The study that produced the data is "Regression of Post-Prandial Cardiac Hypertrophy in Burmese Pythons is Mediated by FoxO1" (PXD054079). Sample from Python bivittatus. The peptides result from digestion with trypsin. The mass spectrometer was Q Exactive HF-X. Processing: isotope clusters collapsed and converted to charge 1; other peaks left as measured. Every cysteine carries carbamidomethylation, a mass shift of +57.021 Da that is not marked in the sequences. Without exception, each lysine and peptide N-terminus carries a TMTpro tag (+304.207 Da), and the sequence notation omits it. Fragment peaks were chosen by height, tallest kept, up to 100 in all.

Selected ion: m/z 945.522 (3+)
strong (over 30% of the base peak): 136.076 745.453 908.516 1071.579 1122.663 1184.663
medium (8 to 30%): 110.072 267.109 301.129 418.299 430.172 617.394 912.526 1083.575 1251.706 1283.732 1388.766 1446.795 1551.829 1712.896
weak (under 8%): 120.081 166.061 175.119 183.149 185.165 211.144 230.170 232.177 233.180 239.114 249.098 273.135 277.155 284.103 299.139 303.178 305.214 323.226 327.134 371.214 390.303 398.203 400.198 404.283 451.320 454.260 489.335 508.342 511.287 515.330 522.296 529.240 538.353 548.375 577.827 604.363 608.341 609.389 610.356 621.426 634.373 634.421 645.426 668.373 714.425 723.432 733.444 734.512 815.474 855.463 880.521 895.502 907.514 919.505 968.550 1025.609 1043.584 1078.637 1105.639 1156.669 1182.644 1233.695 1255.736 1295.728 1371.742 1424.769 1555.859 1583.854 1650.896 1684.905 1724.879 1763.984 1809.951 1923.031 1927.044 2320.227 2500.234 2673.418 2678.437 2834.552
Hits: {"LAQQYYLVYHEPIPTAQLVQR": "confident"}
Modifications: only the fixed ones | Molecular formula: C126[13C]7H205N31[15N]2O35 | Calculated mass: 2833.5451 Da | Explained intensity: 85% | Bonds covered: 18 of 20 | Source protein: Proteasome subunit alpha type (PSMA2, A0A9F2MX29) | Taxon: Python bivittatus | Precursor neutral mass: 2833.544 Da | Order taken from the database: A16-Q17, L18-V19
Identified fragments:
175.119	y1
303.178	y2
515.330	y4
714.425	y6
815.474	y7
912.526	y8
1025.609	y9
1122.663	y10
1251.706	y11
1388.766	y12
1551.829	y13
1650.896	y14
1763.984	y15
1927.044	y16
418.299	b1
489.335	b2
617.394	b3
745.453	b4
908.516	b5
1071.579	b6
1184.663	b7
1283.732	b8
1446.795	b9
1583.854	b10
1712.896	b11
1809.951	b12
1923.031	b13
2320.227	b17
895.502	y8-NH3
1105.639	y10-NH3
1233.695	y11-H2O
1371.742	y12-NH3
390.303	a1
880.521	a5
1043.584	a6
1156.669	a7
1255.736	a8
1555.859	a10
1684.905	a11
2834.552	p
183.149	int. PI-CO
211.144	int. PI
239.114	int. HE-CO
249.098	int. HE-H2O
267.109	int. HE
273.135	int. YH-CO
277.155	int. YL
299.139	int. YY-CO
301.129	int. YH
327.134	int. YY
398.203	int. PTAQ
400.198	int. VYH
430.172	int. YHE
511.287	int. PTAQL
529.240	int. VYHE
608.341	int. PIPTAQ
610.356	int. PTAQLV
110.072	H immonium
136.076	Y immonium
305.214	whole tag